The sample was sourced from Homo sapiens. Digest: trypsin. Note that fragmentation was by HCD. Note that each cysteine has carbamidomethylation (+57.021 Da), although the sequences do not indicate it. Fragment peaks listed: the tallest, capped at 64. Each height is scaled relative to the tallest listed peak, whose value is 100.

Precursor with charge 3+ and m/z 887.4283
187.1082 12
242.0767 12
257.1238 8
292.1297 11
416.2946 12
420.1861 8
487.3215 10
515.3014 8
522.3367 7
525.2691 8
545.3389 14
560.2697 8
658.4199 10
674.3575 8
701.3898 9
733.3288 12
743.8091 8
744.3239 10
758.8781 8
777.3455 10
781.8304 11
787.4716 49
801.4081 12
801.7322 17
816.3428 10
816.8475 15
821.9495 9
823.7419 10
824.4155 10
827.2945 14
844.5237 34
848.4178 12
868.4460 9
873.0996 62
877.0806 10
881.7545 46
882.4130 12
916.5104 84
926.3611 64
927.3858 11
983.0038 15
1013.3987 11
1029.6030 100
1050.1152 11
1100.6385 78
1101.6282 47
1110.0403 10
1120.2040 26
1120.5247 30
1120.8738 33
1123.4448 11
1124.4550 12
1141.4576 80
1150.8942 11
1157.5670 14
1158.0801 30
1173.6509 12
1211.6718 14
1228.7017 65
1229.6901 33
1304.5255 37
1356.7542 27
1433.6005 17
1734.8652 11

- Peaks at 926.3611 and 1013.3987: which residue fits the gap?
  Delta = 87.0376; match: serine (S) (residue mass 87.0320).

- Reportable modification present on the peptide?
  Yes, list carbamylation on the N-terminus.

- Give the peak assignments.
  187.1082 [int VS] | 242.0767 [b2-H2O+] | 257.1238 [int QQ] | 292.1297 [int QY] | 416.2946 [y3+] | 420.1861 [int QYQ] | 515.3014 [y8++] | 545.3389 [y4+] | 658.4199 [y5+] | 787.4716 [y6+] | 816.3428 [b14++] | 816.8475 [b14++ 13C] | 827.2945 [b7+] | 881.7545 [parent-NH3+++] | 916.5104 [y7+] | 926.3611 [b8+] | 983.0038 [y16++] | 1013.3987 [b9+] | 1029.6030 [y8+] | 1100.6385 [y9+] | 1123.4448 [b10-H2O+] | 1124.4550 [b10-H2O+ 13C] | 1141.4576 [b10+] | 1157.5670 [y19++] | 1211.6718 [y10-NH3+] | 1228.7017 [y10+] | 1304.5255 [b11+] | 1356.7542 [y11+]

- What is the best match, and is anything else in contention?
  1. [Carbamyl]-SESPDHMVSQYQQALEEIERLK | near certain, 99%